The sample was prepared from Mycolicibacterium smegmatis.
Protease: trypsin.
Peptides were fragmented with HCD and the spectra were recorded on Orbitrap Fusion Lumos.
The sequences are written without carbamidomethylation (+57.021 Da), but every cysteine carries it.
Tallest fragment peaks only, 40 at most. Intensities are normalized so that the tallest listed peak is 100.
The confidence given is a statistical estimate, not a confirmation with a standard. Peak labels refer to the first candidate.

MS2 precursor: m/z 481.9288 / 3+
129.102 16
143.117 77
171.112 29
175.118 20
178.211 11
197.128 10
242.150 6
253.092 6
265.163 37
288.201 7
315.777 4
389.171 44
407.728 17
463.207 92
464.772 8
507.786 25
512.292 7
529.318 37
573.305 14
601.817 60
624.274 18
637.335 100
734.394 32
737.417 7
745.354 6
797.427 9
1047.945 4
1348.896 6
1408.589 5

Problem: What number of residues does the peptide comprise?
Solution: Number of residues: 14.

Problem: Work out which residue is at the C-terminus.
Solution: R, arginine.

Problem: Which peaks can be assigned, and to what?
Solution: y1 at 175.12, y4 at 529.32, y4²⁺ at 265.16, y7²⁺ at 407.73, y9²⁺ at 507.79, y10²⁺ at 573.31, y11²⁺ at 601.82, y12²⁺ at 637.34, b2 at 171.11, b3 at 242.15, y4-NH3 at 512.29, y7-NH3 at 797.43, a2 at 143.12

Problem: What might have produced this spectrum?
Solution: GLAGMSLGLDPTRR, secure, 99%

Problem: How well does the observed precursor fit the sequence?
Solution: Calculated m/z 481.9294 implies an error of -1.3 ppm.

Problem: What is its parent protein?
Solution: Iron-sulfur cluster carrier protein (MSMEG_5068, A0R2D0), residues 366 to 379.

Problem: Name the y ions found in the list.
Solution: y1, y4, y7, y9, y10, y11 and y12.